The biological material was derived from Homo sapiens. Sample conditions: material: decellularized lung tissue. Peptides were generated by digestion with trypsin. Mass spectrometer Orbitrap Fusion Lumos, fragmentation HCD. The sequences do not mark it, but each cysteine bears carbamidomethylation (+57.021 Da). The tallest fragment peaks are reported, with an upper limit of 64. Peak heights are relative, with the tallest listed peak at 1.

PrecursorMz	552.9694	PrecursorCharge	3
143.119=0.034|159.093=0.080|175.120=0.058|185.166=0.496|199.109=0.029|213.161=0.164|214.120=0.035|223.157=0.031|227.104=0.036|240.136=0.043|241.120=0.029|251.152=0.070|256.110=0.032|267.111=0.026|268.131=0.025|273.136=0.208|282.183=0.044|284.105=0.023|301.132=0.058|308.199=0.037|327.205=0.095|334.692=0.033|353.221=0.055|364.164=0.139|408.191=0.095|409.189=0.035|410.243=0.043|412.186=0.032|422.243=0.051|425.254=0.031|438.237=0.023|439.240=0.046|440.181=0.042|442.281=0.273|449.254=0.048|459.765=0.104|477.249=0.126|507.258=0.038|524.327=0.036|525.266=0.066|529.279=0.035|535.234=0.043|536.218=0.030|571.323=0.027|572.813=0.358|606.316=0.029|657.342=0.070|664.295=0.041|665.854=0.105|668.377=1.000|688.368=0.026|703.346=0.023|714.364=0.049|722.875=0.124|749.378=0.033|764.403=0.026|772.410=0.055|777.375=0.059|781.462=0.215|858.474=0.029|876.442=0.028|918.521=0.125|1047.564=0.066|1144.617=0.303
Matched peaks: 175.120 [y1+], 442.281 [y4+], 571.323 [y5+], 668.377 [y6+], 334.692 [y6++], 781.462 [y7+], 918.521 [y8+], 459.765 [y8++], 1047.564 [y9+], 1144.617 [y10+], 572.813 [y10++], 665.854 [y11++], 722.875 [y12++], 772.410 [y13++], 213.161 [b2+], 327.205 [b3+], 876.442 [b7+], 425.254 [y4-NH3+], 657.342 [y11-NH3++], 714.364 [y12-NH3++], 185.166 [a2+], 199.109 [int. PE-CO], 214.120 [int. VN], 223.157 [int. HL-CO], 227.104 [int. PE], 251.152 [int. HL], 267.111 [int. EH], 273.136 [int. NW-CO], 301.132 [int. NW], 364.164 [int. PEH], 477.249 [int. PEHL], 703.346 [int. PEHLPE], 159.093 [immonium W]
Rank 1: LVNWPEHLPEPAVR (prob. 0.99)
Mods: none
Calculated monoisotopic mass: 1655.8784 Da
Share of listed intensity explained: 79%
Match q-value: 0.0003
Species: Homo sapiens
Neutral mass: 1655.886 Da
Order taken from the database: P11-V13